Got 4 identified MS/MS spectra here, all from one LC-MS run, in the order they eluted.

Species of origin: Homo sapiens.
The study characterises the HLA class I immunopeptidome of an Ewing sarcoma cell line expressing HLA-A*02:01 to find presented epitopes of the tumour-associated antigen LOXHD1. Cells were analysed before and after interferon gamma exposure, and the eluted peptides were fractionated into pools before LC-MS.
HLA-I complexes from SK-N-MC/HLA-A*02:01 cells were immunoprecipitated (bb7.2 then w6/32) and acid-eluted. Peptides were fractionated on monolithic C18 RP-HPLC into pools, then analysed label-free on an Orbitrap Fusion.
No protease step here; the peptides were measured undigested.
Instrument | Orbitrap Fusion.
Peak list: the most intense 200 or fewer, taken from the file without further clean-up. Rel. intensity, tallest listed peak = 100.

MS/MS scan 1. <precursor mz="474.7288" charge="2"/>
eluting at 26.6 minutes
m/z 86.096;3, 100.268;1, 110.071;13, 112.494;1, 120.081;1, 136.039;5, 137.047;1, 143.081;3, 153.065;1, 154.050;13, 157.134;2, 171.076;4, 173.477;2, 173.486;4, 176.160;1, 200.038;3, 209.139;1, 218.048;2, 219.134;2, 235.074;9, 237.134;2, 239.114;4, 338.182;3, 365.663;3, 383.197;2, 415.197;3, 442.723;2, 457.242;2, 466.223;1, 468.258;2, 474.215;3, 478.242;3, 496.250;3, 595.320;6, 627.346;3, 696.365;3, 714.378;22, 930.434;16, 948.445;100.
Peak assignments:
948.445 parent
714.378 y7
110.071 Imm-H
235.074 b2
171.076 b2-CH4SO
627.346 y6
338.182 y3-H2O
365.663 b7^2+
415.197 b8^2+
86.096 Imm-L/I
696.365 y7-H2O
457.242 y4
219.134 y2
Top hit: SM(ox)SGLTHVT
Match probability: 99%
Chemical formula: C38H65N11O15S

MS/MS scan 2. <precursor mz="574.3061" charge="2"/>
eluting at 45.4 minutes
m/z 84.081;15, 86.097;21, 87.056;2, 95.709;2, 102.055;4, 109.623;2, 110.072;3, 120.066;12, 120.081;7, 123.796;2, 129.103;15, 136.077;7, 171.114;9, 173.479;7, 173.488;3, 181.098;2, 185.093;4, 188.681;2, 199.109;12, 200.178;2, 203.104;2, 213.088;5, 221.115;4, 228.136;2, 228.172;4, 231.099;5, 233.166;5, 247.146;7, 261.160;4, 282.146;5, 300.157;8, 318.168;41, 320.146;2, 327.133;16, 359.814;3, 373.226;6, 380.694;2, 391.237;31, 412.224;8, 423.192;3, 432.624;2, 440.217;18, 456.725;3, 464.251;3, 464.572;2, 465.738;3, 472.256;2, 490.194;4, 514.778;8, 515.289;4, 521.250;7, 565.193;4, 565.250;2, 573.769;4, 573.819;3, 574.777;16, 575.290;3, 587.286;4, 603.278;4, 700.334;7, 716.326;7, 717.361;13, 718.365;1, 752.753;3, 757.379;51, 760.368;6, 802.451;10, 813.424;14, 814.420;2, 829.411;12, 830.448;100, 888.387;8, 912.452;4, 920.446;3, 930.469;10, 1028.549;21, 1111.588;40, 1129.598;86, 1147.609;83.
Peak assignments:
830.448 b7
1147.609 parent
757.379 y7
318.168 y3
391.237 b3
86.097 Imm-L/I
1028.549 b9
440.217 PDNL internal
327.133 PDN internal
84.081 Imm-K-NH3
813.424 b7-NH3
717.361 b6
120.066 y1
199.109 PT internal
802.451 a7
171.114 PT-CO internal
300.157 y3-H2O
514.778 b9^2+
136.077 Imm-Y
700.334 b6-NH3
373.226 b3-H2O
213.088 PD internal
102.055 y1-H2O
185.093 PD-CO internal
221.115 y2
490.194 YPDN internal
228.172 b2
920.446 y8
464.251 b8^2+
87.056 Imm-N
203.104 y2-H2O
228.136 NL internal
200.178 a2
814.420 b7-NH3 iso1
181.098 PT-H2O internal
718.365 b6 iso1
Top hit: KVYPDNLPTT
Match probability: 99%
Chemical formula: C52H82N12O17

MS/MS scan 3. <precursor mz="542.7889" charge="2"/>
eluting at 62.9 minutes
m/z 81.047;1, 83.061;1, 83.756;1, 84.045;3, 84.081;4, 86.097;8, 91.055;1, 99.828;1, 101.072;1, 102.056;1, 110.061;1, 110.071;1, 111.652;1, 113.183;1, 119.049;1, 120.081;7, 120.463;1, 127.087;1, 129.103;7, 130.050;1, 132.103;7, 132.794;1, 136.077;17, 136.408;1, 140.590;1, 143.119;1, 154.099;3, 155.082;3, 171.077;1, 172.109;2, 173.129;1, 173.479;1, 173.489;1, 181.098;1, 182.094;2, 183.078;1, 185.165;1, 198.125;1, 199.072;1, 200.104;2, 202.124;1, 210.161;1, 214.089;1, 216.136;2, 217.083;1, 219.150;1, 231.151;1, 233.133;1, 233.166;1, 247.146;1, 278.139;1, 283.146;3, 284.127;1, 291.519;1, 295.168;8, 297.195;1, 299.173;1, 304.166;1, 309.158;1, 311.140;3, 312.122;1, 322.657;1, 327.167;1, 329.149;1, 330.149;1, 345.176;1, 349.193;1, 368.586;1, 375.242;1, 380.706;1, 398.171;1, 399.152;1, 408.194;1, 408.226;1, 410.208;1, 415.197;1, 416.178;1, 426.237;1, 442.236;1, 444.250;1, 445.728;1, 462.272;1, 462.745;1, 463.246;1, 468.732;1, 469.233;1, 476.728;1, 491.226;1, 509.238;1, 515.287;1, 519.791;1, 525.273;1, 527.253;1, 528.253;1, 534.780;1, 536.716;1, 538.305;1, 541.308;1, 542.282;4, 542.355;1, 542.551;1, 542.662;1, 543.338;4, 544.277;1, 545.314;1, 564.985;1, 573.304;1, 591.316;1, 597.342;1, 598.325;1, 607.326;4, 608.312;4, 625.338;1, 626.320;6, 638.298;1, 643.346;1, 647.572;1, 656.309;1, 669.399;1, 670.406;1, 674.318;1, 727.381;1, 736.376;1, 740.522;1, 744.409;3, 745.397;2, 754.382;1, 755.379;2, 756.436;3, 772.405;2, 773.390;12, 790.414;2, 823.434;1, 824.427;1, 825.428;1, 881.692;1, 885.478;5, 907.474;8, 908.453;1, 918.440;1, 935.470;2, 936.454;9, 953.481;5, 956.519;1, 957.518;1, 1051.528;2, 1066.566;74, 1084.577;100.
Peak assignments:
1084.577 parent
136.077 Imm-Y
773.390 b7-NH3
936.454 b8-NH3
86.097 Imm-L/I
295.168 y2
120.081 Imm-F
132.103 y1
626.320 b6-NH3
953.481 b8
885.478 y7
84.081 Imm-K-NH3
756.436 y6
84.045 Imm-E-H2O
311.140 b3-H2O
182.094 b2-H2O
935.470 b8-H2O
172.109 a2
790.414 b7
200.104 b2
772.405 b7-H2O
101.072 a1
625.338 b6-H2O
312.122 b3-NH3
183.078 b2-NH3
102.056 Imm-E
527.253 b5-NH3
398.171 b4-H2O
956.519 y8
669.399 y5
538.305 KVFY internal
442.236 y3
444.250 ESKV internal
329.149 b3
399.152 b4-NH3
643.346 b6
416.178 b4
462.272 SKVF internal
468.732 b8-NH3^2+
375.242 KVF internal
410.208 VFY internal
330.149 b3 iso1
670.406 y5 iso1
957.518 y8 iso1
528.253 b5-NH3 iso1
Top hit: QAESKVFYL
Match probability: 99%
Chemical formula: C51H77N11O15

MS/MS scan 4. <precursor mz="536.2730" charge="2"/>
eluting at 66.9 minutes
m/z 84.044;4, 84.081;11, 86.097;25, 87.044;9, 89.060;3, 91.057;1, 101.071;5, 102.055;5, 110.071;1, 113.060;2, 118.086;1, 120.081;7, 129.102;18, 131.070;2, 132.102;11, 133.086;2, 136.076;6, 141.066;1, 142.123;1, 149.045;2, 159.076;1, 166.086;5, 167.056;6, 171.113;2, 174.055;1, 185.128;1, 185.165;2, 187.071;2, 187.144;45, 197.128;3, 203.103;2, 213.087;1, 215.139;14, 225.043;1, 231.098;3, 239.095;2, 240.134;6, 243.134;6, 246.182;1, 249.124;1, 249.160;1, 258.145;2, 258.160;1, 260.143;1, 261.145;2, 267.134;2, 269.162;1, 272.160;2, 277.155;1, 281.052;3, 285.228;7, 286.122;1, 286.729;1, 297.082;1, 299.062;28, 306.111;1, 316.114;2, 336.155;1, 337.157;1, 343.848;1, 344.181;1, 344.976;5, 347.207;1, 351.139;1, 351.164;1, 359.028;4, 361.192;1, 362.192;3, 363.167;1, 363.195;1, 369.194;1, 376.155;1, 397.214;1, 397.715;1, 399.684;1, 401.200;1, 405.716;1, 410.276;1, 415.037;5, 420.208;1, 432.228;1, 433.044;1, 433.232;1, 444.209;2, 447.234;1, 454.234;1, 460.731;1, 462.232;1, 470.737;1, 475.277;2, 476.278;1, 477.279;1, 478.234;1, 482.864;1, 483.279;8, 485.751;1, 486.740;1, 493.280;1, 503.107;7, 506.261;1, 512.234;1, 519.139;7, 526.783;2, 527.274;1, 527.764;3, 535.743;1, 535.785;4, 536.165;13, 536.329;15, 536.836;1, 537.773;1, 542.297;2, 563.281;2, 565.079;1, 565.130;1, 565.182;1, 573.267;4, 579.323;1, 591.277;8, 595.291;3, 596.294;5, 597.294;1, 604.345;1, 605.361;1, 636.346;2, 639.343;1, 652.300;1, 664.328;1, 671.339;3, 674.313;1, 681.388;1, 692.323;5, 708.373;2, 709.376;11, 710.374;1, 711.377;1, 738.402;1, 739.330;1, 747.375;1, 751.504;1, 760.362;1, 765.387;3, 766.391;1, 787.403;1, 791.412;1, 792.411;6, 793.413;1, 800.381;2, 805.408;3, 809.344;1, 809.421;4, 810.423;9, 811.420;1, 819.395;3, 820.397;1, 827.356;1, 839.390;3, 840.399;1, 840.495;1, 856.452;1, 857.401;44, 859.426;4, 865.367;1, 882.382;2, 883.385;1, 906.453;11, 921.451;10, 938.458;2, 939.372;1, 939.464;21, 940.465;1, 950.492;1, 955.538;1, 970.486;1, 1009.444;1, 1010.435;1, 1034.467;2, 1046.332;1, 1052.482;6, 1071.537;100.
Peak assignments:
1071.537 parent
187.144 a2
857.401 y7
86.097 Imm-L/I
215.139 b2
906.453 b8
84.081 Imm-K-NH3
120.081 Imm-F
166.086 y1
102.055 Imm-E
84.044 Imm-E-H2O
805.408 b7
839.390 y7-H2O
671.339 y5
197.128 b2-H2O
267.134 y2
444.209 GEEK internal
542.297 y4
800.381 y6
272.160 b3
316.114 GEE internal
506.261 EKFT internal
249.124 y2-H2O
970.486 y8
485.751 y8^2+
787.403 b7-H2O
512.234 b5-H2O
401.200 b4
840.399 y7-H2O iso1
Top hit: TLGEEKFTF
Match probability: 99%
Chemical formula: C50H74N10O16
Likely co-fragmented peptide: KMTAYITEL, charge 2, m/z 535.29; its peaks: y1 132.102, b2 260.143, y2 261.145, b3 361.192, y3 362.192, b4 432.228, y4 475.277, b5 595.291, b6 708.373, y6 709.376, b7 809.421, y7 810.423, b8 938.458